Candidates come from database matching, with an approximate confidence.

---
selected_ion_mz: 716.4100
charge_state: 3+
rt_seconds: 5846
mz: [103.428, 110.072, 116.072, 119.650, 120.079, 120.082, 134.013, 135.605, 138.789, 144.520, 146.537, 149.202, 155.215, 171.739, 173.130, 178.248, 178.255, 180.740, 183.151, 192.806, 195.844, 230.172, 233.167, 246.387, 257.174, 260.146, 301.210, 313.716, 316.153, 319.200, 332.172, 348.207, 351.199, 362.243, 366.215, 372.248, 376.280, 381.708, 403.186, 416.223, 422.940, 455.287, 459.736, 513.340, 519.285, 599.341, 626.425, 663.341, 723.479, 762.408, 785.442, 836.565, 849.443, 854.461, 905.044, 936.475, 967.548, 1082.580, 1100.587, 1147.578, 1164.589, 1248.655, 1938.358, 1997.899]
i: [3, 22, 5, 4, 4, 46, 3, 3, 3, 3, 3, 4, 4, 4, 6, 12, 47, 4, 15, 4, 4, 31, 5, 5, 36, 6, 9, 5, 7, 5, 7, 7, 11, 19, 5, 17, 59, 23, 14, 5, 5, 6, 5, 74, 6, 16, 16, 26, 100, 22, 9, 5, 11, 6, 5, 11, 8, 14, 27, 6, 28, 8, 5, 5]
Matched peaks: {"376.280": "y_1 +K(+229.16)", "513.340": "y_2 +H", "257.174": "y_2^2", "626.425": "y_3 +L", "313.716": "y_3^2", "723.479": "y_4 +P", "362.243": "y_4^2", "836.565": "y_5 +I", "301.210": "b_1 +(+229.16)-A", "372.248": "b_2 +A", "663.341": "b_4 +M(+31.99)Q", "762.408": "b_5 +V", "849.443": "b_6 +S", "936.475": "b_7 +S", "1164.589": "b_9 +LD", "316.153": "internal-SLD", "348.207": "internal-PLH", "403.186": "internal-SSLD", "110.072": "imm(H)", "120.082": "imm(F)", "230.172": "whole tag"}
Proposed sequence: (+229.16)-AAM(+31.99)QVSSLDFIPLHK(+229.16) 0.90
Chemical formula: C91[13C]8H161N21[15N]2O27S | Backbone bonds with an ion: 12 of 14 | Organism: Desulfitobacterium hafniense | Stretches of unproven order: M3-Q4, L8-D9

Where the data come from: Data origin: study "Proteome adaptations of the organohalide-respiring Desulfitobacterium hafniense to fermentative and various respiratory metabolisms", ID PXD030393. The sample is from Desulfitobacterium hafniense DCB-2. Conditions of this sample: strain: DCB-2; material: cells; extract: OFF-Gel peptide fraction; fraction: 09. The peptides result from digestion with trypsin. Fragment spectra were generated by HCD and measured on Orbitrap Fusion Lumos.